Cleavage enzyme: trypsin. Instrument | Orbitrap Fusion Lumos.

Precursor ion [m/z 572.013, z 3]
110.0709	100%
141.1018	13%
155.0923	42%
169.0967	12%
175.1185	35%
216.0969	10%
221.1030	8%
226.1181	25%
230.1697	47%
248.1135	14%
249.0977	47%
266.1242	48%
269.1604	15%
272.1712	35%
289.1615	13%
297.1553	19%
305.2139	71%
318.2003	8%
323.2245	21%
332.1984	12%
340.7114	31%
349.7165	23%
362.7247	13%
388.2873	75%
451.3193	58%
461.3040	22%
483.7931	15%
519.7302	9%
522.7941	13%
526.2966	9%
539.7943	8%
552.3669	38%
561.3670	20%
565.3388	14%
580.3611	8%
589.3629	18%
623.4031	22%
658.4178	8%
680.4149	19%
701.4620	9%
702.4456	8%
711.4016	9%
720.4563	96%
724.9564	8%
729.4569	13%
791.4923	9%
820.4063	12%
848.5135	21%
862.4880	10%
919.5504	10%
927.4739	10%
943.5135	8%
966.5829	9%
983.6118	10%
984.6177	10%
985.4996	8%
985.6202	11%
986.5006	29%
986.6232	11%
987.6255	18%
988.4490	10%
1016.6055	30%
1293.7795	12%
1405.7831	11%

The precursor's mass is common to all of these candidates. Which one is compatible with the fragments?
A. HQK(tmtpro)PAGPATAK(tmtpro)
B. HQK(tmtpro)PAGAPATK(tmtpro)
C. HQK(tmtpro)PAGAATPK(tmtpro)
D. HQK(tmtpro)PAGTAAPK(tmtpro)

Option B. Matched b and y ions stand at 9 for A, 11 for B, 9 for C and 8 for D.

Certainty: 0.99
Marked peaks: 451.3193 [y1], 552.3669 [y2], 623.4031 [y3], 720.4563 [y4], 791.4923 [y5], 848.5135 [y6], 919.5504 [y7], 1016.6055 [y8], 724.9564 [y9 2+], 266.1242 [b2], 349.7165 [b3 2+], 702.4456 [y4-H2O], 248.1135 [b2-H2O], 249.0977 [b2-NH3], 680.4149 [b3-H2O], 340.7114 [b3-H2O 2+], 141.1018 [internal-PA-CO], 169.0967 [internal-PA], 226.1181 [internal-PAG], 297.1553 [internal-PAGA], 561.3670 [internal-QK(tmtpro)], 658.4178 [internal-QK(tmtpro)P], 729.4569 [internal-QK(tmtpro)PA], 110.0709 [imm. H], 305.2139 [intact tag]